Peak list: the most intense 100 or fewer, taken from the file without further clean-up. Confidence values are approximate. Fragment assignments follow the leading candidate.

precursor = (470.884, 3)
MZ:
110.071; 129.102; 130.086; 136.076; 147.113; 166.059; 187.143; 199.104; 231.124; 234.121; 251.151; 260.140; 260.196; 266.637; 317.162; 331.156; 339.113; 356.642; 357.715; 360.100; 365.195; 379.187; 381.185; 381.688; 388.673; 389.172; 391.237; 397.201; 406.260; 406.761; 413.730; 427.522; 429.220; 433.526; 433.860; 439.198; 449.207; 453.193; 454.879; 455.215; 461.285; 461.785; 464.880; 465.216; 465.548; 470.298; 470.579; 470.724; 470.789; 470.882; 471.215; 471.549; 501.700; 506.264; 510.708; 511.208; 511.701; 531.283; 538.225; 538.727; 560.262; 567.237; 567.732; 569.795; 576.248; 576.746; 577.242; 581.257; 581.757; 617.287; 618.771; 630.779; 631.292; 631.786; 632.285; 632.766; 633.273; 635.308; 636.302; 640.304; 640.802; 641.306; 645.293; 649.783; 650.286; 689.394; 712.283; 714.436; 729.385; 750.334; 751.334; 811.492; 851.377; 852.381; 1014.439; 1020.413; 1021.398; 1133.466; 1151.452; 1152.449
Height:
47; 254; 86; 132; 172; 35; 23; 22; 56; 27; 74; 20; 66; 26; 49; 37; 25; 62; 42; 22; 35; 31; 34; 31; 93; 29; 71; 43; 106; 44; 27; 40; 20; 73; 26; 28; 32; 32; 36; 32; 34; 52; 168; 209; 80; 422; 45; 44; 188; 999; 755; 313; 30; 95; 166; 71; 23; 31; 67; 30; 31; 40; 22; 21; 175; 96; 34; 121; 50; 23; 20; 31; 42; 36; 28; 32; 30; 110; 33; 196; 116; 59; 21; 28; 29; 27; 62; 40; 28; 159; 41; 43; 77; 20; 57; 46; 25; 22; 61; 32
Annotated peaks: y1 = 147.113, y2 = 260.196, y3 = 391.237, y4 = 506.264, y5 = 635.308, y6 = 750.334, y7 = 851.377, y8 = 1014.439, y9^2+ = 576.248, y10^2+ = 640.304, b2 = 260.140, b3 = 397.201, b3^2+ = 199.104, b4 = 560.262, b5^2+ = 331.156, b6^2+ = 388.673, b7^2+ = 453.193, b8 = 1020.413, b8^2+ = 510.708, b9 = 1151.452, b10^2+ = 632.766, y1-18 = 129.102, y1-17 = 130.086, y5-18 = 617.287, y9-17^2+ = 567.732, y10-18^2+ = 631.292, b3-18 = 379.187, b8-18^2+ = 501.700, precursor-18^3+ = 464.880, precursor-17^3+ = 465.216, precursor^3+ = 470.882, int(DED) = 360.100, H immonium = 110.071, Y immonium = 136.076, b6^2+ iso1 = 389.172, precursor-17^3+ iso1 = 465.548, precursor^3+ iso1 = 471.215, precursor^3+ iso2 = 471.549, b8^2+ iso1 = 511.208, y9^2+ iso1 = 576.746, b10^2+ iso1 = 633.273, y10^2+ iso1 = 640.802, y10^2+ iso2 = 641.306, y6 iso1 = 751.334, y7 iso1 = 852.381, b9 iso1 = 1152.449
Proposed sequence: MKHYTDEDMLK, 0.99
Modifications: none
Intensity explained: 67%
Bond coverage: 10 of 10
Precursor neutral mass: 1409.630 Da
Order not shown by the fragments: none

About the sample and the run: Experimental condition: run type: standard. How were the ions fragmented? By HCD. Sample: chemically synthesised peptides.